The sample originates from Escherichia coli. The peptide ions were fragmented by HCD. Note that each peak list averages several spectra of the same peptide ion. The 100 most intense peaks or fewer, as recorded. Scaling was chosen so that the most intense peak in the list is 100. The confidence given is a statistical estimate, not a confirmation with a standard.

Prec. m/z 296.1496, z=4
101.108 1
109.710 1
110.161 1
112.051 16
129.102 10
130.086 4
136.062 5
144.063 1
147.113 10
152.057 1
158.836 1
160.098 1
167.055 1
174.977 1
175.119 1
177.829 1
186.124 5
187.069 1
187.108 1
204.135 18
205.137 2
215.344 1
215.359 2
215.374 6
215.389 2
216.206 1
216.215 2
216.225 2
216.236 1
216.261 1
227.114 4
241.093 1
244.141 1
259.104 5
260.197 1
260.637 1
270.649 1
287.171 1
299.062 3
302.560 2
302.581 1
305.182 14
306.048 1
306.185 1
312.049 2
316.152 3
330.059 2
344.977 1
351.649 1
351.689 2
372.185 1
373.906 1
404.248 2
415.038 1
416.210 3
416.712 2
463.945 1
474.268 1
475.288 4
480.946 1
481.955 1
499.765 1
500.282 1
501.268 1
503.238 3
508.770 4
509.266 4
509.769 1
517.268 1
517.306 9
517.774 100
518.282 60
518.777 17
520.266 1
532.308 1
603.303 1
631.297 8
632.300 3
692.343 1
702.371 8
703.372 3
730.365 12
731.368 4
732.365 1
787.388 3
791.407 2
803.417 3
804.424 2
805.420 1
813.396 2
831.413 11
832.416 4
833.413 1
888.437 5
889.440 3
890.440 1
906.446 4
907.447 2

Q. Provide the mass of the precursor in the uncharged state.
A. Multiplying (m/z − 1.00728) by 4 gives a neutral mass of 1180.569 Da.

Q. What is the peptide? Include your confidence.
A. M(ox)SRVC(cam)QVTGK
Est. probability: 0.99

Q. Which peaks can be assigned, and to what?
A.
* 147.113 = y(1)
* 204.135 = y(2)
* 305.182 = y(3)
* 404.248 = y(4)
* 532.308 = y(5)
* 692.343 = y(6)
* 791.407 = y(7)
* 517.774 = y(9) 2+
* 129.102 = y(1)-H2O
* 130.086 = y(1)-NH3
* 186.124 = y(2)-H2O
* 187.108 = y(2)-NH3
* 287.171 = y(3)-H2O
* 508.770 = y(9)-H2O 2+
* 813.396 = b(7)-CH4SO
* 244.141 = SR internal
* 416.210 = RVC(cam) internal
* 503.238 = SRVC(cam) internal
* 101.108 = K immonium
* 205.137 = y(2) 13C
* 306.185 = y(3) 13C
* 509.266 = y(9)-H2O 2+ 13C
* 509.769 = y(9)-H2O 2+ 13C2
* 518.282 = y(9) 2+ 13C
* 518.777 = y(9) 2+ 13C2

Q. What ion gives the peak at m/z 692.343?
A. The ion observed at m/z 692.343 is y(6). It represents the last 6 residues (CQVTGK), charge 1+.